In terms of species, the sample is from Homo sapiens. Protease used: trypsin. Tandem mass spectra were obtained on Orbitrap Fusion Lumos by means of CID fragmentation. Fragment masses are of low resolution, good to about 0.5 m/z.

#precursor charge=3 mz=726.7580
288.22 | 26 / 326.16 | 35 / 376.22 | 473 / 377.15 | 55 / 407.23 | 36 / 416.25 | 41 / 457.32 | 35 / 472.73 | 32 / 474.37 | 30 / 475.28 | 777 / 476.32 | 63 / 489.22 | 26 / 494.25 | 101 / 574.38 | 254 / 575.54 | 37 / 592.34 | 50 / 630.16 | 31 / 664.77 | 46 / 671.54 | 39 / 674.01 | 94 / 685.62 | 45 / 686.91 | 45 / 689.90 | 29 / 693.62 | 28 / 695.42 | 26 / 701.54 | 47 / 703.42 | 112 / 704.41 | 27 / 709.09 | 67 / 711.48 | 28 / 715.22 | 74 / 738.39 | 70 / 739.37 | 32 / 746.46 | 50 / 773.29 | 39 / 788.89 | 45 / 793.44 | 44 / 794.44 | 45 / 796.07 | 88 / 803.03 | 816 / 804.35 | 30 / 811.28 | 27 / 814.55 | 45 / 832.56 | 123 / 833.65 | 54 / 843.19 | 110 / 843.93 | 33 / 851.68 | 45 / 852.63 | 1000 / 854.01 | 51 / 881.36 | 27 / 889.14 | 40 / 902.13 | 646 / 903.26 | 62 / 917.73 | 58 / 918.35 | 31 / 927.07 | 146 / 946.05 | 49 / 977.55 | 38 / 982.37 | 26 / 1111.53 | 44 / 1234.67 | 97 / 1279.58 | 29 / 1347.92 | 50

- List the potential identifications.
  * LVLPAPQISDAELQEVVK[TMT6plex] (prob. 0.99)

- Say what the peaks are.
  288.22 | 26 ? / 326.16 | 35 b3 / 376.22 | 473 y1 / 377.15 | 55 y1 13C / 407.23 | 36 ? / 416.25 | 41 y5++ / 457.32 | 35 y2-H2O / 472.73 | 32 y6++ / 474.37 | 30 ? / 475.28 | 777 y2 / 476.32 | 63 ? / 489.22 | 26 ? / 494.25 | 101 b5 / 574.38 | 254 y3 / 575.54 | 37 y3 13C / 592.34 | 50 ? / 630.16 | 31 ? / 664.77 | 46 ? / 671.54 | 39 ? / 674.01 | 94 y10++ / 685.62 | 45 ? / 686.91 | 45 ? / 689.90 | 29 ? / 693.62 | 28 ? / 695.42 | 26 ? / 701.54 | 47 ? / 703.42 | 112 y4 / 704.41 | 27 y4 13C / 709.09 | 67 ? / 711.48 | 28 ? / 715.22 | 74 ? / 738.39 | 70 b14++ / 739.37 | 32 ? / 746.46 | 50 ? / 773.29 | 39 ? / 788.89 | 45 ? / 793.44 | 44 ? / 794.44 | 45 ? / 796.07 | 88 ? / 803.03 | 816 b15++ / 804.35 | 30 ? / 811.28 | 27 ? / 814.55 | 45 ? / 832.56 | 123 b8 / 833.65 | 54 b8 13C / 843.19 | 110 y13++ / 843.93 | 33 ? / 851.68 | 45 ? / 852.63 | 1000 b16++ / 854.01 | 51 ? / 881.36 | 27 ? / 889.14 | 40 ? / 902.13 | 646 b17++ / 903.26 | 62 ? / 917.73 | 58 ? / 918.35 | 31 ? / 927.07 | 146 y15++ / 946.05 | 49 ? / 977.55 | 38 ? / 982.37 | 26 ? / 1111.53 | 44 ? / 1234.67 | 97 b12 / 1279.58 | 29 ? / 1347.92 | 50 ?

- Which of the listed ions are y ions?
  y1, y2, y3, y4, y5, y6, y10, y13 and y15.